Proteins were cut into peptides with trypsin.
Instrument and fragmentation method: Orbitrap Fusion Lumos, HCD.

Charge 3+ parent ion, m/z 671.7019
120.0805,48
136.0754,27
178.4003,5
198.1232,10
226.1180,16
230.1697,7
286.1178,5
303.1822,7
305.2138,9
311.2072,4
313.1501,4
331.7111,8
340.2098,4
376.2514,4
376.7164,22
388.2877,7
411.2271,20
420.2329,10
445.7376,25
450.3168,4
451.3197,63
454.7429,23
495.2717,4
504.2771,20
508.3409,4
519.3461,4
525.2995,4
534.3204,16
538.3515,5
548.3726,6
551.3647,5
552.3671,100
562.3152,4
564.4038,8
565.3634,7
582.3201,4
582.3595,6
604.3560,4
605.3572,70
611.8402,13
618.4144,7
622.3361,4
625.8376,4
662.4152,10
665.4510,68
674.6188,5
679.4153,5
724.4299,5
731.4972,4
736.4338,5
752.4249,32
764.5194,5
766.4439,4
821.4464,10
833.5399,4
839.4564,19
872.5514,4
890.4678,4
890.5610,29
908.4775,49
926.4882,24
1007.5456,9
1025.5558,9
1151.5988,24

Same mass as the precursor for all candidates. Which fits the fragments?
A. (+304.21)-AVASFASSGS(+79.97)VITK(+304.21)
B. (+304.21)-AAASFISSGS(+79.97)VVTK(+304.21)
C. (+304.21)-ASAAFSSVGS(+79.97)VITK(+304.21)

Result: C, (+304.21)-ASAAFSSVGS(+79.97)VITK(+304.21). Matched b and y ions: 6 for A, 5 for B and 11 for C.

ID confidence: 98%
Ions assigned: F immonium 120.0805 | whole tag 305.2138 | b_1 376.2514 | y_1 451.3197 | b_3 534.3204 | y_2 552.3671 | b_4 605.3572 | y_9-H2O(2+) 622.3361 | y_3 665.4510 | a_5 724.4299 | b_5 752.4249 | y_4 764.5194 | b_6-H2O 821.4464 | y_5-H3PO4 833.5399 | b_6 839.4564 | y_6-H3PO4 890.5610 | b_7-H2O 908.4775 | b_7 926.4882 | b_8-H2O 1007.5456 | b_8 1025.5558 | b_10-H3PO4 1151.5988